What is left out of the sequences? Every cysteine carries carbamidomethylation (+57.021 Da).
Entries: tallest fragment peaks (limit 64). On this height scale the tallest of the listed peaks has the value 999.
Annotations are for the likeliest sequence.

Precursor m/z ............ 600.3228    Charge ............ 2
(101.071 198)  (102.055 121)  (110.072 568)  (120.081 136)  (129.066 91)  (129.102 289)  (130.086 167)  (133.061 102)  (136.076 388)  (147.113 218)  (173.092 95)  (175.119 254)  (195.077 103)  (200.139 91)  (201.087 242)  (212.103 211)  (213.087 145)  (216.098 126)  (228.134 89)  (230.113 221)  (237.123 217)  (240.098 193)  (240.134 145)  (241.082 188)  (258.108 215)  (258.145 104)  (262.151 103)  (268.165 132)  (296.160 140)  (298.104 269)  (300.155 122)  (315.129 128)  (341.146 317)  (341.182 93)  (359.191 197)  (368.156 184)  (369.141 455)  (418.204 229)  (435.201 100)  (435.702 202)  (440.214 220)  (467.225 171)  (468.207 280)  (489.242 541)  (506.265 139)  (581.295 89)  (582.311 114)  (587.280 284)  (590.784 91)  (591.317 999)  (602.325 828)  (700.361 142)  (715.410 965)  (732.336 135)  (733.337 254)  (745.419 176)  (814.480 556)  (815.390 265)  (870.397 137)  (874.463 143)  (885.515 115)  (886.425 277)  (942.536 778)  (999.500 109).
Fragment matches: y1 (175.119), y4 (418.204), y5 (489.242), y6 (602.325), y7 (715.410), y8 (814.480), y9 (885.515), y10 (942.536), b2 (258.108), b3 (315.129), b2-H2O (240.098), b2-NH3 (241.082), b3-NH3 (298.104), b4-H2O (368.156), b4-NH3 (369.141), b5-H2O (467.225), b5-NH3 (468.207), b6-NH3 (581.295), a1 (101.071), a2 (230.113), p-H2O 2+ (591.317), int. GA (129.066), int. GAV (228.134), imm E (102.055)
Best match: QEGAVIIAGGER
Chance of being right: 99%
Mods: none; Elemental formula: C50H86N16O18; Calculated monoisotopic mass: 1198.6306 Da; Explained intensity: 53%; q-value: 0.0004
Another precursor seems to contribute: EAIADLGGNPDK (2+, m/z 600.30): y1 (147.113), b2 (201.087), y3 (359.191), y6 (587.280), y7 (700.361), y8 (815.390), y9 (886.425)

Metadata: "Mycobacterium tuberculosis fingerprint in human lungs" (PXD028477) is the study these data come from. Species in the dataset: Homo sapiens and Mycobacterium tuberculosis H37Rv. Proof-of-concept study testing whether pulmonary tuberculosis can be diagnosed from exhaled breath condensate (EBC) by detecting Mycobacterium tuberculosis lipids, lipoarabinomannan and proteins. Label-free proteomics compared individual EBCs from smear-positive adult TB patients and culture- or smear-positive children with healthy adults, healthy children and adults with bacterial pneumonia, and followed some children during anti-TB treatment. Experimental condition: material: exhaled breath condensate; extract: total protein, trypsin digest. Peptides were produced with trypsin as the protease. The instrument in this experiment was Q Exactive HF-X.